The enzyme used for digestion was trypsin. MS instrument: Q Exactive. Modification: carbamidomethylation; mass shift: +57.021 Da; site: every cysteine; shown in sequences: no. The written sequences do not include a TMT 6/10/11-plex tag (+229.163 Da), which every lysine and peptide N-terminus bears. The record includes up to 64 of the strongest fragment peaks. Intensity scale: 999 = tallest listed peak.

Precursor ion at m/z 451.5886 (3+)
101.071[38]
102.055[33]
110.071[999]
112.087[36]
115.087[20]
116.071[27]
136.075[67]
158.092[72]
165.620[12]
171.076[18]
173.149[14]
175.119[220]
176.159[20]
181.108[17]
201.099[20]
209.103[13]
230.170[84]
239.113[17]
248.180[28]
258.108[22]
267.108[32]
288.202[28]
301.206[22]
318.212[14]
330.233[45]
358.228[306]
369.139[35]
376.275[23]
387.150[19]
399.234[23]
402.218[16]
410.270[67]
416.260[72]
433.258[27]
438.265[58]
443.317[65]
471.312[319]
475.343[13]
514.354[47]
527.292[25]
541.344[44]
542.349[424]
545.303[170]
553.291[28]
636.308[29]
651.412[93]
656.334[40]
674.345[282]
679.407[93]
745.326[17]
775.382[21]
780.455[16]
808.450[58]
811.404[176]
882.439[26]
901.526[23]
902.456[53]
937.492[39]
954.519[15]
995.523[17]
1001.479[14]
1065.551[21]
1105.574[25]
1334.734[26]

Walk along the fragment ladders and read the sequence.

The precursor ion at m/z 451.5886 carries charge 3+, so its neutral mass is 1351.744 Da.

Take water plus a proton (19.018) as the start and read the y series from the C-terminus:
y1 175.119: +156.101 = R
y2 288.202: +113.083 = L/I
y3 416.260: +128.058 = Q
y4 545.303: +129.043 = E
y5 674.345: +129.042 = E
y6 811.404: +137.059 = H
y7 882.439: +71.035 = A
y8 995.523: +113.084 = L/I
End of the y ladder to MH+: 357.23 = Q with the terminal +229.16

The b ladder begins at 1.007 (a proton) and is read from the N-terminus:
b1 358.228: +357.221 = Q with the terminal +229.16
b2 471.312: +113.084 = L/I
b3 542.349: +71.037 = A
b4 679.407: +137.058 = H
b5 808.450: +129.043 = E
b6 937.492: +129.042 = E
b7 1065.551: +128.059 = Q
How far from the last b ion to MH+ minus water? 269.19 = perhaps L/I + R (order unknown)

The matched sequence, QLAHEEQLR, has a theoretical mass of 1351.741 Da. The masses do not tell L from I, so that choice is not read from the ladders.

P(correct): 99%
Fragment ions:
101.071 Imm-Q
102.055 Imm-E
110.071 Imm-H
112.087 Imm-R-NH3
158.092 y1-NH3
175.119 y1
181.108 internal AH-CO
209.103 internal AH
230.170 intact tag
239.113 internal HE-CO
258.108 internal EQ
267.108 internal HE
288.202 y2
330.233 a1
358.228 b1
369.139 internal EEQ-H2O
387.150 internal EEQ
399.234 y3-NH3
416.260 y3
443.317 a2
471.312 b2
514.354 a3
527.292 y4-H2O
542.349 b3
545.303 y4
651.412 a4
656.334 y5-H2O
674.345 y5
679.407 b4
780.455 a5
808.450 b5
811.404 y6
882.439 y7
937.492 b6
995.523 y8
1065.551 b7